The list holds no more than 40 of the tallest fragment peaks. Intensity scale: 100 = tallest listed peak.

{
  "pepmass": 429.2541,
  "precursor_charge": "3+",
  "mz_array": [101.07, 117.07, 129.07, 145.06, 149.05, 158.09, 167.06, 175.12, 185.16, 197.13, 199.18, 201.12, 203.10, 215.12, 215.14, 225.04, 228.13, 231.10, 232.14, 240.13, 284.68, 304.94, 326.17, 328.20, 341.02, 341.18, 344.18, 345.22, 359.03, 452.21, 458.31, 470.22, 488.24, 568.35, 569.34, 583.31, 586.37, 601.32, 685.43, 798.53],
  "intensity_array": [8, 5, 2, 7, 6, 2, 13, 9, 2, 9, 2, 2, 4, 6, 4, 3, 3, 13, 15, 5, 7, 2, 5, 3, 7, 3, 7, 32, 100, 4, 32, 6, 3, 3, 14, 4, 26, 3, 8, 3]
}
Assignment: GSLTEIVQIIGR (99%)
Chemical formula: C56H100N16O18 | Mass error: +0.2 ppm | Share of listed intensity explained: 61% | Bonds covered: 8 of 11 | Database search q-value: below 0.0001 | Protein: Putative ATP-dependent helicase YeeB (yeeB, O34469) | Species: Bacillus subtilis | Precursor neutral mass: 1284.740 Da
Labelled peaks: 175.12 y1 | 232.14 y2 | 345.22 y3 | 458.31 y4 | 586.37 y5 | 685.43 y6 | 145.06 b2 | 488.24 b5 | 601.32 b6 | 158.09 y1-NH3 | 215.12 y2-NH3 | 328.20 y3-NH3 | 569.34 y5-NH3 | 240.13 b3-H2O | 341.18 b4-H2O | 470.22 b5-H2O | 583.31 b6-H2O | 117.07 a2 | 197.13 internal LT-H2O | 201.12 internal SL | 203.10 internal TE-CO | 215.14 internal LT | 228.13 internal VQ | 231.10 internal TE | 326.17 internal LTE-H2O | 344.18 internal LTE | 101.07 imm Q

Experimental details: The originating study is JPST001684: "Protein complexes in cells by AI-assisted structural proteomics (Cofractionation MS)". The sample under study is from Bacillus subtilis subsp. subtilis str. 168. Recorded for this sample: strain: 168. Digestion of the proteins employed trypsin. The instrument was Q Exactive.